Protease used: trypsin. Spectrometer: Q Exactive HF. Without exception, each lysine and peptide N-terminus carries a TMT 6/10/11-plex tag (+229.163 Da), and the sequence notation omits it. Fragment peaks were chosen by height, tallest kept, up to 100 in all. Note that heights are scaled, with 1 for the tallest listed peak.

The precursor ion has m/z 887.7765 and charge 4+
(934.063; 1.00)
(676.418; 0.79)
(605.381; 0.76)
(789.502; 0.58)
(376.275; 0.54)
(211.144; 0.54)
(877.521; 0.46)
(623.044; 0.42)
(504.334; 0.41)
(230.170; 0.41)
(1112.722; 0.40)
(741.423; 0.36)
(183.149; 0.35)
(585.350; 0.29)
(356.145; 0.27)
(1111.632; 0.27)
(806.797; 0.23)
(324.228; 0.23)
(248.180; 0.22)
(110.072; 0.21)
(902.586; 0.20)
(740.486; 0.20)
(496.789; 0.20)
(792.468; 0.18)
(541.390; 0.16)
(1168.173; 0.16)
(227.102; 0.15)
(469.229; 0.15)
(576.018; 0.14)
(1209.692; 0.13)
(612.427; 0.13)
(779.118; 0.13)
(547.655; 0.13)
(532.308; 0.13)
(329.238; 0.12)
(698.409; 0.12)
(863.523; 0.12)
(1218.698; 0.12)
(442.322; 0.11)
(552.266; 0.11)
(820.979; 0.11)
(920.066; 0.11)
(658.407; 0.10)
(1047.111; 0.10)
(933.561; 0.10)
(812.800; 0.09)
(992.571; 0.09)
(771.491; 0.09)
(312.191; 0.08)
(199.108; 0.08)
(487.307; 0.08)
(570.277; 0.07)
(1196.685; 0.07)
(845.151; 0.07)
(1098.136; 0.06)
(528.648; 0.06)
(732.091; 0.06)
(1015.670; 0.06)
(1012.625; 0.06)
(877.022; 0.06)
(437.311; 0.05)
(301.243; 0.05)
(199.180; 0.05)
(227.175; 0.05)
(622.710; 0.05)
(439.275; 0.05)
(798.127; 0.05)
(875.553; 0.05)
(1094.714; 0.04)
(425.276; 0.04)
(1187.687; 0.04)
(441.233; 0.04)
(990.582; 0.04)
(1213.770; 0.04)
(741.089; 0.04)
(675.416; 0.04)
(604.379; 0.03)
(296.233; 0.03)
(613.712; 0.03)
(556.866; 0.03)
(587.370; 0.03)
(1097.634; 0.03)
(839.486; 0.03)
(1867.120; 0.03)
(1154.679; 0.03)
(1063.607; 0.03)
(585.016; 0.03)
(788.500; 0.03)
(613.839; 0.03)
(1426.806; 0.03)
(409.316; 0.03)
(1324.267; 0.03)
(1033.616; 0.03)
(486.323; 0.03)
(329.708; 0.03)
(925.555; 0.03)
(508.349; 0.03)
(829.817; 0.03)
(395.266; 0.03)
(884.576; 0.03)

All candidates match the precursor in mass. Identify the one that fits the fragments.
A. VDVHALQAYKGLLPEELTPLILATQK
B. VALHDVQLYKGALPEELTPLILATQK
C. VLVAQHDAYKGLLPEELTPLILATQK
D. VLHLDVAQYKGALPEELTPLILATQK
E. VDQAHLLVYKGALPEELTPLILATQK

C fits best. Totals of matched b and y ions: 35 for A, 29 for B, 39 for C, 29 for D and 27 for E.

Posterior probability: 0.99
Interpreted peaks:
- imm(H), 110.072
- int. LP-CO, 183.149
- int. TP, 199.108
- int. LL-CO, 199.180
- int. LP, 211.144
- int. PE, 227.102
- int. LL, 227.175
- cleaved tag, 230.170
- a1, 301.243
- int. LTP, 312.191
- int. LLP, 324.228
- b1, 329.238
- y4-H2O++, 329.708
- int. PEE, 356.145
- y1, 376.275
- int. LTPL, 425.276
- int. PLIL, 437.311
- b6++, 439.275
- int. ELTP, 441.233
- b2, 442.322
- int. LPEE, 469.229
- y2-H2O, 486.323
- y2-NH3, 487.307
- b7++, 496.789
- y2, 504.334
- int. PLILA, 508.349
- b10+++, 528.648
- b8++, 532.308
- b3, 541.390
- b11+++, 547.655
- y8++, 556.866
- int. PEELT, 570.277
- b12+++, 585.350
- y3-H2O, 587.370
- y3, 605.381
- b4, 612.427
- b9++, 613.839
- b13+++, 623.044
- y4-H2O, 658.407
- y4, 676.418
- b15+++, 698.409
- b5, 740.486
- b16+++, 741.423
- y5-H2O, 771.491
- b17+++, 779.118
- y5, 789.502
- b10++, 792.468
- b18+++, 812.800
- b11++, 820.979
- b19+++, 845.151
- b12++, 877.521
- y6-H2O, 884.576
- y6, 902.586
- b13-NH3++, 925.555
- b13++, 934.063
- b7, 992.571
- y7, 1015.670
- b15++, 1047.111
- b8, 1063.607
- y8-H2O, 1094.714
- b16++, 1111.632
- y8, 1112.722
- b17++, 1168.173
- b18-H2O++, 1209.692
- y9, 1213.770
- b18++, 1218.698
- b13, 1867.120